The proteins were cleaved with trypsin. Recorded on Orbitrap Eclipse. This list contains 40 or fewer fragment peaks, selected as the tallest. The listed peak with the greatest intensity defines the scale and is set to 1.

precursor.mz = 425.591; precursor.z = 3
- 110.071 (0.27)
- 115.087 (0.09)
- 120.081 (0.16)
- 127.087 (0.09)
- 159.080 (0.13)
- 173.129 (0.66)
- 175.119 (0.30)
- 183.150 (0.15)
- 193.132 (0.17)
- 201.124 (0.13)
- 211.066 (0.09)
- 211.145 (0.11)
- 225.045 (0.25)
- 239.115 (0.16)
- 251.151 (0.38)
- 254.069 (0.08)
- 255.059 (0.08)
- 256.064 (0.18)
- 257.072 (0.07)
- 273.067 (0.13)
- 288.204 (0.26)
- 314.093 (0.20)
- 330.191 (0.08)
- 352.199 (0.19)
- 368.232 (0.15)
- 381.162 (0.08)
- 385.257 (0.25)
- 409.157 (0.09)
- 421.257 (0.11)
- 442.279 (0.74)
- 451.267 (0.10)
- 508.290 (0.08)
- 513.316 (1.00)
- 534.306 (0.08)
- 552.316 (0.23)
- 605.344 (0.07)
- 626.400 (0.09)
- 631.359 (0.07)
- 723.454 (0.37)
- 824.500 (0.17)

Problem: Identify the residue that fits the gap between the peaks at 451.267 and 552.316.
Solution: Subtraction gives 101.049, which matches the residue mass of threonine (T) (101.048).

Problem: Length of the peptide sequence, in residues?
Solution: 12 amino acid residues.

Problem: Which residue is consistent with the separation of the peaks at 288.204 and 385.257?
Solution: Spacing 97.053 -> proline (P), residue mass 97.053.

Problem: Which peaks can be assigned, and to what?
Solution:
175.119	y1 +R
288.204	y2 +L
385.257	y3 +P
193.132	y3(2+)
442.279	y4 +G
513.316	y5 +A
626.400	y6 +L
723.454	y7 +P
824.500	y8 +T
201.124	b2 +SL
451.267	b4 +LH
552.316	b5 +T
368.232	y3-17
534.306	b5-18
631.359	b6-18
173.129	a2
183.150	PL-28 internal
211.145	PL internal
239.115	HT internal
251.151	LH internal
352.199	LHT internal
110.071	H immonium

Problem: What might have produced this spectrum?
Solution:
1. SLLHTPLAGPLR, probability 99%

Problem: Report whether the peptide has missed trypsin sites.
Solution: There are none.

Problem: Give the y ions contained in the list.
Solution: y1, y2, y3, y4, y5, y6, y7 and y8.

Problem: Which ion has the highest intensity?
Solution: m/z 513.316, ion y5, the last 5 residues (AGPLR), charge 1+.

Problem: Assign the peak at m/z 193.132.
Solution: That's y3(2+) at m/z 193.132, in other words the last 3 residues (PLR), charge 2+.